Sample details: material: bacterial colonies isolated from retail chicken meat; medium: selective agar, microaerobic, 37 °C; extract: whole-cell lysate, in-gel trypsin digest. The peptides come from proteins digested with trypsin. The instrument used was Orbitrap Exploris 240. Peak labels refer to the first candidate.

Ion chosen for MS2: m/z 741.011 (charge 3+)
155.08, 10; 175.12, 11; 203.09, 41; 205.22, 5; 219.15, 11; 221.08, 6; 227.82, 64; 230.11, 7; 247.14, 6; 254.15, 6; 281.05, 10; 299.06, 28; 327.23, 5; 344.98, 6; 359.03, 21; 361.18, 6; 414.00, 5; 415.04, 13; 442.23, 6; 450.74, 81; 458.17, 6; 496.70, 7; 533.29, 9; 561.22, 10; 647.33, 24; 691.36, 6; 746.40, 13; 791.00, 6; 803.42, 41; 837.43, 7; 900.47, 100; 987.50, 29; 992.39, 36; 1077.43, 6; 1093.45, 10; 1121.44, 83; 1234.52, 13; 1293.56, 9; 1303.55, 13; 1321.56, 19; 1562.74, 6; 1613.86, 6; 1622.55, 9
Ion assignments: y1 +R (175.12); y4 +QMV (533.29); y5 +N (647.33); y6 +V (746.40); y7 +G (803.42); y8 +P (900.47); y8^2 (450.74); y9 +S (987.50); b2 +VF (247.14); b8 (992.39); b8^2 (496.70); b9 +E (1121.44); b9^2 (561.22); b10 +L (1234.52); b11 +S (1321.56); y8-17^2 (442.23); b11-18 (1303.55); a2 (219.15); a9 (1093.45); a11 (1293.56); PG internal (155.08); PGV internal (254.15)
Best hit: VFDREDDDELSPGVNQMVR [near certain]
PTMs: none | Theoretical neutral mass: 2220.0117 Da | Backbone bonds with an ion: 10 of 18 | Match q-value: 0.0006 | Measured neutral mass: 2220.011 Da | Residues the ladder does not order: V1-F2, D3-D8, Q16-V18